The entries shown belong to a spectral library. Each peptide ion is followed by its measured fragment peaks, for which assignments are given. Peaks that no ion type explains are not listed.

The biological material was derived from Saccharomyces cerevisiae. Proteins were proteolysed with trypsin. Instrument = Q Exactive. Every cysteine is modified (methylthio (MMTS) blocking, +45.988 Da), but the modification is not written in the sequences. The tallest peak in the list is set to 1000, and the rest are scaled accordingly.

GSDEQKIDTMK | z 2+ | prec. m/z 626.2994
(101.071, 593) <imm. Q>,(104.053, 135) <imm. M>,(117.066, 124) <a2>,(129.102, 973) <y1-H2O>,(130.086, 500) <y1-NH3>,(147.112, 1000) <y1>,(242.077, 417) <b3-H2O>,(278.153, 192) <y2>
(371.116, 121) <b4-H2O>,(379.200, 539) <y3>,(389.129, 158) <b4>,(494.226, 499) <y4>,(517.190, 132) <b5>,(554.265, 134) <y9++>,(607.309, 500) <y5>,(735.401, 573) <y6>
(740.360, 159) <b7-H2O>,(758.361, 169) <b7>,(846.436, 164) <y7-NH3>,(863.456, 129) <y7>,(873.389, 404) <b8>,(974.449, 158) <b9>
Certainty: confident, 99%

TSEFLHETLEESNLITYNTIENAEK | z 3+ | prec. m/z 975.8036
(202.082, 86) <internal SN>,(215.138, 81) <internal TL>,(237.123, 87) <internal TY-CO>,(241.081, 31) <internal EE-H2O>,(243.134, 35) <internal LE>,(258.143, 34) <y2-H2O>,(259.090, 97) <internal EE>,(265.117, 33) <internal TY>
(276.155, 35) <y2>,(300.116, 35) <b3-H2O>,(313.114, 38) <internal ESN-H2O>,(315.165, 40) <internal SNL>,(331.123, 33) <internal ESN>,(347.190, 88) <y3>,(444.207, 43) <y4-NH3>,(461.232, 218) <y4>
(465.196, 36) <b4>,(480.207, 32) <internal TYNT>,(573.248, 77) <y5-NH3>,(590.276, 269) <y5>,(594.283, 81) <b10++>,(658.804, 38) <b11++>,(693.308, 42) <b12-H2O++>,(702.322, 35) <b12++>
(703.358, 144) <y6>,(715.339, 74) <b6>,(750.333, 40) <b13-H2O++>,(759.343, 36) <b13++>,(804.404, 211) <y7>,(807.380, 31) <b14-NH3++>,(815.877, 192) <b14++>,(844.381, 127) <b7>
(900.432, 35) <y8-H2O>,(901.423, 114) <y8-NH3>,(918.452, 375) <y8>,(945.417, 149) <b8>,(1040.494, 107) <b9-H2O>,(1041.511, 40) <y18++>,(1058.514, 189) <b9>,(1063.501, 33) <y9-H2O>
(1064.485, 40) <y9-NH3>,(1081.515, 369) <y9>,(1164.542, 86) <y10-H2O>,(1165.540, 195) <y10-NH3>,(1182.559, 1000) <y10>,(1187.551, 338) <b10>,(1278.627, 78) <y11-NH3>,(1295.648, 429) <y11>
(1316.596, 154) <b11>,(1385.619, 136) <b12-H2O>,(1403.620, 100) <b12>,(1499.657, 74) <b13-H2O>,(1517.683, 214) <b13>,(1630.760, 161) <b14>,(1743.822, 44) <b15>
Certainty: confident, 99%

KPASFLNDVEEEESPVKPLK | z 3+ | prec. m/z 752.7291
(226.155, 101) <b2>,(284.159, 112) <internal SPV>,(297.193, 107) <b3>,(306.144, 199) <internal ASF>,(325.222, 293) <internal PVK>,(341.239, 141) <y6++>,(357.248, 957) <y3>,(384.753, 97) <y7++>
(437.223, 228) <b8++>,(485.343, 388) <y4>,(644.373, 262) <b6>,(681.464, 952) <y6>,(758.412, 103) <b7>,(768.495, 682) <y7>,(856.419, 97) <b8-NH3>,(873.445, 1000) <b8>
(897.536, 598) <y8>,(972.508, 494) <b9>,(1026.581, 320) <y9>,(1101.554, 408) <b10>,(1137.620, 93) <y10-H2O>,(1155.625, 394) <y10>,(1230.593, 236) <b11>,(1284.661, 441) <y11>
Certainty: confident, 99%